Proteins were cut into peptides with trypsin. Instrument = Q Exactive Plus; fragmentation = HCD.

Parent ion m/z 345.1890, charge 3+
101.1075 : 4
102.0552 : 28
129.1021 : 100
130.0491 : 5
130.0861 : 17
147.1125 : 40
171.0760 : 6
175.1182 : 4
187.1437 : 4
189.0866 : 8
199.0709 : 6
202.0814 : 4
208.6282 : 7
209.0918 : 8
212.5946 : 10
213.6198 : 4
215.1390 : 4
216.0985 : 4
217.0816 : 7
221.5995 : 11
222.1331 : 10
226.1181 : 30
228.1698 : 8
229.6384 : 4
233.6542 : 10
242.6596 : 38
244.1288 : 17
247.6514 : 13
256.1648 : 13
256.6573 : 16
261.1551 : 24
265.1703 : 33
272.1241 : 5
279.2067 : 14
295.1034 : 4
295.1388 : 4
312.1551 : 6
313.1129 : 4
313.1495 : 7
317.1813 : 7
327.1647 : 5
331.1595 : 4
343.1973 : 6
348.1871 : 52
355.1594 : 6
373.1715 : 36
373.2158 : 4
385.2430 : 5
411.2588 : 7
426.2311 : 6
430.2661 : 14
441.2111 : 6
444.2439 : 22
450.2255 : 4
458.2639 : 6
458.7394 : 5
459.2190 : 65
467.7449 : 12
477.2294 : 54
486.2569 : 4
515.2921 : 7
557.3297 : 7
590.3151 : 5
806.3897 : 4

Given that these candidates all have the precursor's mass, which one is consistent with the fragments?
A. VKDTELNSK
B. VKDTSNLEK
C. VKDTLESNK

Best fit: C
Match counts for b and y ions: 8 for A, 7 for B and 11 for C.

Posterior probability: 0.99
Marked peaks:
101.1075,imm. K
102.0552,imm. E
129.1021,y1-H2O+
130.0861,y1-NH3+
147.1125,y1+
213.6198,b4-H2O++
228.1698,b2+
244.1288,y2-NH3+
261.1551,y2+
331.1595,y3-NH3+
343.1973,b3+
348.1871,y3+
426.2311,b4-H2O+
444.2439,b4+
458.7394,y8-H2O++
459.2190,y4-H2O+
467.7449,y8++
477.2294,y4+
557.3297,b5+
590.3151,y5+
806.3897,y7+